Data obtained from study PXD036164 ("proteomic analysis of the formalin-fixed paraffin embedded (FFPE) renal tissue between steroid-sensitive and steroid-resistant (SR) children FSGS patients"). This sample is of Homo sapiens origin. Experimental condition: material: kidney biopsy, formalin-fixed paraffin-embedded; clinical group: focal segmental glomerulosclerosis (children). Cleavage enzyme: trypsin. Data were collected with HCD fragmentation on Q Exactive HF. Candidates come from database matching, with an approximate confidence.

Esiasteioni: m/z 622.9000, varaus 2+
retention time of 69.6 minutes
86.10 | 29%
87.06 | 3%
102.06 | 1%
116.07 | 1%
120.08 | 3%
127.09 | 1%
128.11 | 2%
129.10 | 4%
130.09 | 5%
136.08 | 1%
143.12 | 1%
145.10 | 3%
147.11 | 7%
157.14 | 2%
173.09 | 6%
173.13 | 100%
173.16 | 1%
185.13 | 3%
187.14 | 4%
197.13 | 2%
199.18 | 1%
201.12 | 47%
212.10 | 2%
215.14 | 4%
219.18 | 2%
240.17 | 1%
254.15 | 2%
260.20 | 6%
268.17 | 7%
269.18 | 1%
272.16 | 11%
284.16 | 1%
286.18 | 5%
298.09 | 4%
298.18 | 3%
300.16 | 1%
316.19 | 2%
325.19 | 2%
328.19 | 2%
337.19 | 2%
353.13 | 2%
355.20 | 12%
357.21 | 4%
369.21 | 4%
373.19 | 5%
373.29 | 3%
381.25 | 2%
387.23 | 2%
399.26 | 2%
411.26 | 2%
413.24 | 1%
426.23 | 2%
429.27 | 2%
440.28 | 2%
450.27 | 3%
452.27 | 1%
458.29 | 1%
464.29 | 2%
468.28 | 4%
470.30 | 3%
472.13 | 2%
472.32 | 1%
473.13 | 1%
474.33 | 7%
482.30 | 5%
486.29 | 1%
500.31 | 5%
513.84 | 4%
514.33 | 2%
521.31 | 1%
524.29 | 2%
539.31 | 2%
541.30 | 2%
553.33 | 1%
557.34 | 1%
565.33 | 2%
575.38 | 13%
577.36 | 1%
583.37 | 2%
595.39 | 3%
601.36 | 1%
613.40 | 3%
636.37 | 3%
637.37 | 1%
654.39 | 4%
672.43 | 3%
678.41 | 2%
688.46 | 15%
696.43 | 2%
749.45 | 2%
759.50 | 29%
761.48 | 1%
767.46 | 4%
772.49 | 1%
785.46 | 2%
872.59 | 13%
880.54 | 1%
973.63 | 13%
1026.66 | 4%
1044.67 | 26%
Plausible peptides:
1) SIATLAITTLLK [0.99]
Formula: C57H105N13O17 | Monoisotopic mass: 1243.7751 Da | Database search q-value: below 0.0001 | Precursor neutral mass: 1243.785 Da
Marked peaks:
| m/z | ion |
|---|---|
| 147.11 | y(1)+ |
| 260.20 | y(2)+ |
| 373.29 | y(3)+ |
| 474.33 | y(4)+ |
| 575.38 | y(5)+ |
| 688.46 | y(6)+ |
| 759.50 | y(7)+ |
| 872.59 | y(8)+ |
| 973.63 | y(9)+ |
| 1044.67 | y(10)+ |
| 201.12 | b(2)+ |
| 272.16 | b(3)+ |
| 486.29 | b(5)+ |
| 129.10 | y(1)-H2O+ |
| 130.09 | y(1)-NH3+ |
| 1026.66 | y(10)-H2O+ |
| 513.84 | y(10)-H2O++ |
| 254.15 | b(3)-H2O+ |
| 355.20 | b(4)-H2O+ |
| 468.28 | b(5)-H2O+ |
| 173.13 | a(2)+ |
| 145.10 | internal AT-CO |
| 157.14 | internal IA-CO |
| 173.09 | internal AT |
| 185.13 | internal IA |
| 187.14 | internal TL-CO |
| 197.13 | internal TL-H2O |
| 215.14 | internal TL |
| 268.17 | internal IAT-H2O |
| 286.18 | internal IAT |
| 298.18 | internal ITT-H2O |
| 316.19 | internal ITT |
| 357.21 | internal ATLA |
| 429.27 | internal ITTL |
| 86.10 | immonium L/I |